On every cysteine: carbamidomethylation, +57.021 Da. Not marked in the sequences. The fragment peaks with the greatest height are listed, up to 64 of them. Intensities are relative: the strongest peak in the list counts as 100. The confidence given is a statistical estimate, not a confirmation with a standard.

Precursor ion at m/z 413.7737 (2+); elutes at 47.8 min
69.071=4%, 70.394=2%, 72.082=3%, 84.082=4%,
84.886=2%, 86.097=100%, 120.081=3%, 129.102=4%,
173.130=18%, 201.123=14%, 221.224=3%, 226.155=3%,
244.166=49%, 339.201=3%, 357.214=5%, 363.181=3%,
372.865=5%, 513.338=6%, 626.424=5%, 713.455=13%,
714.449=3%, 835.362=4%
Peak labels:
Imm-L/I 86.097
y2 244.166
a2 173.130
b2 201.123
y7 713.455
y5 513.338
int SIVG 357.214
y6 626.424
Imm-K-NH3 84.082
y1-H2O 129.102
Imm-V 72.082
y2-H2O 226.155
Best hit: ISIVGIPK
Probability correct: 0.99
Chemical formula: C39H71N9O10; Bond coverage: 4 of 7; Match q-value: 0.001; Measured neutral mass: 825.533 Da; Residues the ladder does not order: V4-I6, P7-K8

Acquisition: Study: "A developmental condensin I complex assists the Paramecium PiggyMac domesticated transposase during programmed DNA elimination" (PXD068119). Sampled organism(s): Paramecium tetraurelia. The digestion used trypsin. The mass spectrometer was timsTOF Pro 2.